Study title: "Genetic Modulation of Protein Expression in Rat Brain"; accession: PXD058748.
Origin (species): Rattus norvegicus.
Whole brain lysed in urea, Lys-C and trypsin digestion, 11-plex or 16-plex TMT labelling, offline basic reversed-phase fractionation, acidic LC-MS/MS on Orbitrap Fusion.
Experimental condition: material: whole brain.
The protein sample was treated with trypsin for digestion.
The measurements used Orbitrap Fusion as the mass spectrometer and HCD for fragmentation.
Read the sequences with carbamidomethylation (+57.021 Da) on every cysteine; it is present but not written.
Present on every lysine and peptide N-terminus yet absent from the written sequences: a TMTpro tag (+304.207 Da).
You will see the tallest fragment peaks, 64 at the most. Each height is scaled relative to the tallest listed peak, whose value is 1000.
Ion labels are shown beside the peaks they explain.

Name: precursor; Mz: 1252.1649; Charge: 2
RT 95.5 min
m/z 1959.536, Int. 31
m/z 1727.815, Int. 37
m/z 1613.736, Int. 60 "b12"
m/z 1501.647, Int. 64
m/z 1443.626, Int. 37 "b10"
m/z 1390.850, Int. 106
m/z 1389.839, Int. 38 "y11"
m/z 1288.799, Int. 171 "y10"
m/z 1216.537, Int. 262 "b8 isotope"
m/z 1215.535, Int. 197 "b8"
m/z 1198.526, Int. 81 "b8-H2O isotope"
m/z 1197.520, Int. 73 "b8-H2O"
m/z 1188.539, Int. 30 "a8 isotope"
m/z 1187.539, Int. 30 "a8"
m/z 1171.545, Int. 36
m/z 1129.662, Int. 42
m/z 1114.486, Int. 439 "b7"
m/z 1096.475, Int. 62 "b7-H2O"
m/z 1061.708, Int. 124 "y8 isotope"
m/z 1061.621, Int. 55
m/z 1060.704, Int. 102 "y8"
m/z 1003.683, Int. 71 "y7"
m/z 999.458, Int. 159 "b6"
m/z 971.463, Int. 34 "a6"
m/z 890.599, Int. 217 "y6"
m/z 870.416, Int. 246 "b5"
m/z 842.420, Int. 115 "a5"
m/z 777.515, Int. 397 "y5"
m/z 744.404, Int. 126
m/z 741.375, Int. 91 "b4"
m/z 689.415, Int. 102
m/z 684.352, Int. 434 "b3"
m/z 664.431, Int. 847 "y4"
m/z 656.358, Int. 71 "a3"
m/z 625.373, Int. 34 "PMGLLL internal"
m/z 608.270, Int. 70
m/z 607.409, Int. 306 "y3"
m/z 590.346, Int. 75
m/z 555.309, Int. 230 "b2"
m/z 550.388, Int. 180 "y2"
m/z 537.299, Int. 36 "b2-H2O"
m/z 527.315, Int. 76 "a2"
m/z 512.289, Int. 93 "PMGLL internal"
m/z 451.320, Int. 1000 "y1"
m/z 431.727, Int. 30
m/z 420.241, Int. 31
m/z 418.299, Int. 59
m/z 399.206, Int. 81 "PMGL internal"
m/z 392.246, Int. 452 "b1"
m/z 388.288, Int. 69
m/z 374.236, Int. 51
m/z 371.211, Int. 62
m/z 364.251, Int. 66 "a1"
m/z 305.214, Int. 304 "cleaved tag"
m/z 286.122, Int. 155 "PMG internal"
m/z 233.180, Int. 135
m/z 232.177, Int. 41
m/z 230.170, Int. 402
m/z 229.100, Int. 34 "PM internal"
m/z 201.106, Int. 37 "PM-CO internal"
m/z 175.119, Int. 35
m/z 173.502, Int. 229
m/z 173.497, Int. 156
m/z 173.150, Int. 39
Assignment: SYEGEEDTPMGLLLGGVK (firm)
Calculated monoisotopic mass: 2502.3173 Da
Error: -0.8 ppm
Cleavages seen: 16 of 17
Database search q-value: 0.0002
Order taken from the database: P9-M10